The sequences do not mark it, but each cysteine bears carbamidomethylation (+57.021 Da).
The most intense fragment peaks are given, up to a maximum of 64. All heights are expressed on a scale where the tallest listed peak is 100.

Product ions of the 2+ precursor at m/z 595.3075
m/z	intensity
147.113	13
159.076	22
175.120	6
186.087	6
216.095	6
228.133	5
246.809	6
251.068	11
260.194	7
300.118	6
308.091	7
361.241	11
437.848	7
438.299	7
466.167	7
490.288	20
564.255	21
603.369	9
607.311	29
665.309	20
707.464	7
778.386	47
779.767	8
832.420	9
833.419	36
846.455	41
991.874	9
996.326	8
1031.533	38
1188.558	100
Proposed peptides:
  SAGQENLETLK: 0.99
Molecular formula: C49H84N14O20
Calculated mass: 1188.5986 Da
Precursor error: +1.5 ppm
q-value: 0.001
From protein: Nestin (NES, P48681)
Protein's organism: Homo sapiens
Fragment annotation: y7 (846.455); y9 (1031.533); b2 (159.076); y4 (490.288); y1 (147.113); y3 (361.241); y5 (603.369); y2 (260.194); b3 (216.095)

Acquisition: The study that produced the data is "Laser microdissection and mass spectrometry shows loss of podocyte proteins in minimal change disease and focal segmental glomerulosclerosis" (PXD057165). Taxon: Homo sapiens. Cleavage enzyme: trypsin. The mass spectrometer was Q Exactive.